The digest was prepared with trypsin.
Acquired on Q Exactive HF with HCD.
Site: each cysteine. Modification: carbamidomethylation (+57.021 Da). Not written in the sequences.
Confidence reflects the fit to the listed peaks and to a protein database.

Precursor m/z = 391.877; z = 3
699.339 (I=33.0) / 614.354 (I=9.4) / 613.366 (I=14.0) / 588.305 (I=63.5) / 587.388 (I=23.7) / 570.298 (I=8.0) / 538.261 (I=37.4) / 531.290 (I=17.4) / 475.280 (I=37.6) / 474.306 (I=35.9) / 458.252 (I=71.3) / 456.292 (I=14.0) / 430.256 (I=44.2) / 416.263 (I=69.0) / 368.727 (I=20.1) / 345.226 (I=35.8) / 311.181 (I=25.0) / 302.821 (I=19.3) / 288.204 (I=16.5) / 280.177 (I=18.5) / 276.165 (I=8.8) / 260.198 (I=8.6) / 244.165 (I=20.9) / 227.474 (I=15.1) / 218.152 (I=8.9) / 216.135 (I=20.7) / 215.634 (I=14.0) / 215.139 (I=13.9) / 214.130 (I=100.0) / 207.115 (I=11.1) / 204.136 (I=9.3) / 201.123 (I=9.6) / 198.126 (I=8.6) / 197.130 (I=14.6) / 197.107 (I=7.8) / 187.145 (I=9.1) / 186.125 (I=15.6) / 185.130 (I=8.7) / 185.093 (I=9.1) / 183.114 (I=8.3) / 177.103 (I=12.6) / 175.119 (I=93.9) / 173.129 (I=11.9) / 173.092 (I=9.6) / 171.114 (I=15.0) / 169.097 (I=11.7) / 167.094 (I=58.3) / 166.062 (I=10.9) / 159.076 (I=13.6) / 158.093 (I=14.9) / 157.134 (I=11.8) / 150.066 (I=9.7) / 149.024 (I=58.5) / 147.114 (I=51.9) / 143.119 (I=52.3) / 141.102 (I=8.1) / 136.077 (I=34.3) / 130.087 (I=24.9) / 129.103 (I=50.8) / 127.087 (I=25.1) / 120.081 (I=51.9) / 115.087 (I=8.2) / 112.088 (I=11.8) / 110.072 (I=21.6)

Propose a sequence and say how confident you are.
{"RGPFQGDAGIR": "99%"}

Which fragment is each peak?
imm R-NH3 at 112.088, imm F at 120.081, y1-NH3 at 158.093, y1 at 175.119, b2 at 214.130, y2 at 288.204, b3 at 311.181, y3 at 345.226, y4 at 416.263, a4 at 430.256, b4 at 458.252, y5 at 531.290, y6-H2O at 570.298, y7-NH3 at 699.339

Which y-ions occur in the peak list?
y1, y2, y3, y4 and y5.

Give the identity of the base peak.
The identity of the m/z 214.130 peak is b2: the first 2 residues (RG), charge 1+.